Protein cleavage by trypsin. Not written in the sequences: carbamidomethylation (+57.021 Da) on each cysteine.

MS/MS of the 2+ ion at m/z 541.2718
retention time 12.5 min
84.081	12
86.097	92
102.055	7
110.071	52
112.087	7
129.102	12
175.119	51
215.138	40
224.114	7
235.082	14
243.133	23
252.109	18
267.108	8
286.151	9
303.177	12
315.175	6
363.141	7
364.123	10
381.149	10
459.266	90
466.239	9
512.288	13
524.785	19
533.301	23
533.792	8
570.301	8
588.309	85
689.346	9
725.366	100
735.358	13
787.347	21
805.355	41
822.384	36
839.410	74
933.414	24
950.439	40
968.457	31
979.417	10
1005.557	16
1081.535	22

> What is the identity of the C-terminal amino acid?
The residue is arginine (R).

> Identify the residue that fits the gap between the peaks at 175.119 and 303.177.
The residue matching the gap of 128.058 is glutamine (Q), residue mass 128.059.

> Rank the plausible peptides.
IENHEGVQR (very high, 99%)

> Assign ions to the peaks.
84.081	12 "?"
86.097	92 "immonium L/I"
102.055	7 "immonium E"
110.071	52 "immonium H"
112.087	7 "immonium R-NH3"
129.102	12 "?"
175.119	51 "y1"
215.138	40 "a2"
224.114	7 "int(NH-CO)"
235.082	14 "?"
243.133	23 "b2"
252.109	18 "int(NH)"
267.108	8 "int(HE)"
286.151	9 "y2-NH3"
303.177	12 "y2"
315.175	6 "?"
363.141	7 "int(ENH-H2O)"
364.123	10 "?"
381.149	10 "int(ENH)"
459.266	90 "y4"
466.239	9 "?"
512.288	13 "?"
524.785	19 "?"
533.301	23 "?"
533.792	8 "?"
570.301	8 "y5-H2O"
588.309	85 "y5"
689.346	9 "?"
725.366	100 "y6"
735.358	13 "?"
787.347	21 "?"
805.355	41 "?"
822.384	36 "y7-NH3"
839.410	74 "y7"
933.414	24 "?"
950.439	40 "y8-H2O"
968.457	31 "y8"
979.417	10 "?"
1005.557	16 "?"
1081.535	22 "prec"

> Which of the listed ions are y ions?
y1, y2, y4, y5, y6, y7 and y8.

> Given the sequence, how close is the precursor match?
The calculated m/z equals 541.2729; accordingly, the error equals -2.0 ppm.

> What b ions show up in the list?
b2.

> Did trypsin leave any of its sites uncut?
None.